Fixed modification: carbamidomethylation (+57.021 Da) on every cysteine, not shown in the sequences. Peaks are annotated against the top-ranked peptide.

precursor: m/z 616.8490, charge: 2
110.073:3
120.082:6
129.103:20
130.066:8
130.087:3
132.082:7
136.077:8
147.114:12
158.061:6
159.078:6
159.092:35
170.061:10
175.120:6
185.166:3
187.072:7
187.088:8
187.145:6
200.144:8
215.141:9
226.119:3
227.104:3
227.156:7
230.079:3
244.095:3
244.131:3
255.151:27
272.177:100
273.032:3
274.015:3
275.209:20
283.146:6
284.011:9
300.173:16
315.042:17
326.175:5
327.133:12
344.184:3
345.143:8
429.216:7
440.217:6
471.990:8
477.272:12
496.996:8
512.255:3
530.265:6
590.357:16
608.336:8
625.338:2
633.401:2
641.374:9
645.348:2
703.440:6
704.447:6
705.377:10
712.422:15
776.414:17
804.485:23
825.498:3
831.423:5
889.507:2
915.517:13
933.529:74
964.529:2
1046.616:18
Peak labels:
  147.114 y1 +K
  275.209 y2 +K
  477.272 y4 +SD
  590.357 y5 +L
  703.440 y6 +I
  804.485 y7 +T
  933.529 y8 +E
  1046.616 y9 +I
  300.173 b2 +WI
  429.216 b3 +E
  530.265 b4 +T
  129.103 y1-H2O
  130.087 y1-NH3
  915.517 y8-H2O
  512.255 b4-H2O
  625.338 b5-H2O
  272.177 a2
  608.336 parent-NH3(2+)
  187.145 internal TI-CO
  215.141 internal TI
  244.131 internal DK
  326.175 internal IET-H2O
  344.184 internal IET
  159.092 imm W
Likeliest peptide: WIETILSDKK
Chance of being right: 99%
Mods: none | Chemical formula: C57H93N13O17 | Mass error: +1.8 ppm | Explained intensity: 60% | Precursor neutral mass: 1231.683 Da | Order not shown by the fragments: S7-D8

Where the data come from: Taxon: Homo sapiens. Fragmentation method: HCD.